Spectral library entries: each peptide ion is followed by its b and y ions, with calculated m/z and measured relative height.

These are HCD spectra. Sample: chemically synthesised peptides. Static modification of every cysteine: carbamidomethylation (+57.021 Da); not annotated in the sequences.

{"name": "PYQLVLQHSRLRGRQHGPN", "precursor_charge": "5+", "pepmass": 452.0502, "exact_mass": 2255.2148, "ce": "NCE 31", "masses": [133.061,230.114,261.123,287.135,389.182,426.569,461.242,472.256,502.266,514.942,552.636,585.659,601.334,623.354,666.040,707.880], "heights": [30,30,140,20,539,10,10,50,240,180,999,250,20,90,20,20], "ion": ["y1+","y2+","b2+","y3+","b3+","y11+++","y8++","y12+++","b4+","y13+++","y14+++","y15+++","b5+","y16+++","y17+++","y12++"]}

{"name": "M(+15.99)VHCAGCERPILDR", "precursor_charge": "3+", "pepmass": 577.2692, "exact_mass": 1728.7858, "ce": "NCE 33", "masses": [175.119,247.111,307.187,384.170,385.238,403.230,558.285,593.803,613.367,615.238,664.289,673.819,742.348,778.344,791.883], "heights": [310,40,20,70,40,20,120,330,150,10,30,999,719,50,80], "ion": ["y1+","b2+","y5++","b3+","y6++","y3+","y9++","y10++","y5+","b5+","b11++","y11++","y12++","b13++","y13++"]}

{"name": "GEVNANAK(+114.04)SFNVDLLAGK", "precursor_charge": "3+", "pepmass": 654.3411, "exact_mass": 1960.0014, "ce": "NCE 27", "masses": [147.113,187.071,204.134,275.171,286.140,358.221,388.255,400.183,415.243,471.220,488.777,493.239,501.340,532.293,585.263,616.366,623.794,653.362,656.300,673.328,688.880,715.435,745.902,781.420,829.478,838.442,843.926,887.976,898.438,976.546,985.470,1063.578,1305.716,1376.753], "heights": [80,999,360,539,240,10,300,90,20,140,40,30,260,20,50,889,20,310,130,60,300,470,390,539,819,759,30,430,70,390,60,909,150,70], "ion": ["y1+","b2+","y2+","y3+","b3+","y7++","y4+","b4+","y8++","b5+","y9++","b9++","y5+","y10++","b6+","y6+","b11++","y11++","b7+","b12++","y12++","y7+","y13++","y14++","y8+","y15++","b15++","y16++","b8+","y9+","b9+","y10+","y11+","y12+"]}

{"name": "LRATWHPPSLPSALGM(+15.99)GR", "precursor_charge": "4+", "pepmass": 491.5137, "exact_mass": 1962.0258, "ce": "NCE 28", "masses": [175.119,218.602,232.140,275.144,310.663,379.176,383.211,402.705,431.738,436.197,523.780,549.281,551.290,580.322,620.318,628.357,628.849,672.365,707.350,707.883,765.415,804.403,862.468,1159.637], "heights": [20,50,50,190,20,90,60,70,30,999,210,340,20,769,120,30,30,290,90,430,460,20,20,40], "ion": ["y1+","y4++","y2+","y5++","y6++","y3+","b6++","y8++","b7++","y4+","b9++","y5+","y11++","b10++","y6+","b5+","b11++","b12++","y7+","b13++","b6+","y8+","b7+","b10+"]}

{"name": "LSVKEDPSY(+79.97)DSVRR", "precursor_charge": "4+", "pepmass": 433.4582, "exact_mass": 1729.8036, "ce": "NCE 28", "masses": [175.119,201.123,259.164,316.677,336.682,353.825,438.192,477.880,481.708,510.903,517.320,530.235,539.914,587.748,652.269,672.356,716.317,875.377,962.409,1059.462], "heights": [80,60,110,30,10,120,60,509,180,150,60,999,569,210,230,40,270,10,20,60], "ion": ["y1+","b2+","y4++","y5++","b6++","y8+++","y6++","y11+++","y7++","y12+++","y4+","y8++","y13+++","y9++","y10++","b6+","y11++","y6+","y7+","y8+"]}

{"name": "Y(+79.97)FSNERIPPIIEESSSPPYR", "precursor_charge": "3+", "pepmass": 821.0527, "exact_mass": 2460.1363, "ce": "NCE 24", "masses": [175.119,266.648,391.105,532.288,544.234,582.780,592.760,619.320,649.302,705.844,706.352,736.375,770.366,793.384,834.887,877.324,878.403,922.427,965.435,990.408,1036.026,1051.469,1087.461,1164.553,1297.598,1410.682], "heights": [40,30,30,999,250,60,170,450,350,370,529,819,480,589,430,90,300,500,90,929,170,360,50,190,470,180], "ion": ["y1+","y4++","b2+","y4+","b8++","y10++","b9++","y5+","b10++","b11++","y6+","y13++","b12++","y7+","b13++","b6+","b14++","y8+","b16++","b7+","y18++","y9+","b8+","y10+","b10+","b11+"]}

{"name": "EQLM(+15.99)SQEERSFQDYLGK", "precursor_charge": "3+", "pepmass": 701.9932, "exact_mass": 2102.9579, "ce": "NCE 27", "masses": [147.113,204.134,258.108,317.218,480.282,557.288,595.309,621.809,686.331,723.367,750.360,793.876,867.394,870.436,923.936], "heights": [60,120,120,40,70,80,90,110,200,70,160,999,669,20,659], "ion": ["y1+","y2+","b2+","y3+","y4+","y9++","y5+","y10++","y11++","y6+","y12++","y13++","y14++","y7+","y15++"]}